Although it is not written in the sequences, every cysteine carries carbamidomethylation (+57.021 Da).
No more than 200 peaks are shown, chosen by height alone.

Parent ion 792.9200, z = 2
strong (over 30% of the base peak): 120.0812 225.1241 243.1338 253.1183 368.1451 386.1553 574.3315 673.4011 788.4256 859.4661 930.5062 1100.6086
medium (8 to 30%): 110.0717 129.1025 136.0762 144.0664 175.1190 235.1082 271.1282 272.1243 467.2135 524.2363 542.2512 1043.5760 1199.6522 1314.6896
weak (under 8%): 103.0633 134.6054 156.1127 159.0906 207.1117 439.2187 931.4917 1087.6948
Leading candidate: [Acetyl]-EVDVGLAADVGTLQR
Estimated probability: 0.30
Other contenders: something else - 0.70
Peaks accounted for:
1100.6086,y11
386.1553,b3
930.5062,y9
673.4011,y6
859.4661,y8
243.1338,a2
253.1183,b2-H2O
788.4256,y7
574.3315,y5
368.1451,b3-H2O
1043.5760,y10
175.1190,y1
542.2512,b5
1314.6896,y13
467.2135,b4-H2O
271.1282,b2
272.1243,DVG internal
144.0664,a1
524.2363,b5-H2O

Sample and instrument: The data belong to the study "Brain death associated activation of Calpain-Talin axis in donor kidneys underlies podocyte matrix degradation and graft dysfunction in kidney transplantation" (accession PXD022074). The sample under study is from Homo sapiens. Digested with trypsin. Tandem mass spectra were obtained on Q Exactive HF.